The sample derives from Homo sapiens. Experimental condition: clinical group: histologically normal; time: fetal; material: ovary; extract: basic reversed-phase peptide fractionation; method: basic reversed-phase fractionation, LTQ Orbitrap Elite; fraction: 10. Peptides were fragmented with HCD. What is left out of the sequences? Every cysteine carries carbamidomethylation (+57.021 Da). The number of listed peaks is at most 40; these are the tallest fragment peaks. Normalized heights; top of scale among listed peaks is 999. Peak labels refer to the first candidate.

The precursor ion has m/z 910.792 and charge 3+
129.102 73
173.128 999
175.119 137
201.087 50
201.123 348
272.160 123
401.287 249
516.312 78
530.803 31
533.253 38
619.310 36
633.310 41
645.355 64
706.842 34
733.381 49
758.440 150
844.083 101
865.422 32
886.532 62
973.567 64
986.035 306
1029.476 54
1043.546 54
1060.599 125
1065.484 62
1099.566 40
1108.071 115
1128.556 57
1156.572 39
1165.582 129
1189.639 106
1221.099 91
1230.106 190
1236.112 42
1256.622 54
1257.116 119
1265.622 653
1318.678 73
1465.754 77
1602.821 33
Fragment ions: y1 175.12 | y3 401.29 | y4 516.31 | y5 645.36 | y6 758.44 | y7 886.53 | y8 973.57 | y9 1060.60 | y9++ 530.80 | y10 1189.64 | y11 1318.68 | y12 1465.75 | y12++ 733.38 | y13 1602.82 | y16++ 986.04 | y17++ 1043.55 | y18++ 1108.07 | y19++ 1165.58 | y20++ 1230.11 | y21+++ 844.08 | b2 201.12 | b3 272.16 | b9 1029.48 | b10 1128.56 | b11 1265.62 | b11++ 633.31 | b12++ 706.84 | y18-NH3++ 1099.57 | y19-H2O++ 1156.57 | y20-H2O++ 1221.10 | y21-H2O++ 1256.62 | y21-NH3++ 1257.12 | a2 173.13 | internal-AE 201.09
Peptide: SIAEDEDLRVHFEESSKLEDLLR 99%
PTMs: none
Molecular formula: C117H188N32O43
Share of listed intensity explained: 95%
Cleavages seen: 19 of 22
From protein: X-ray repair cross-complementing protein 6 (XRCC6, P12956)
Protein positions: 222-244
Organism: Homo sapiens
Stretches of unproven order: S1-I2, L8-R9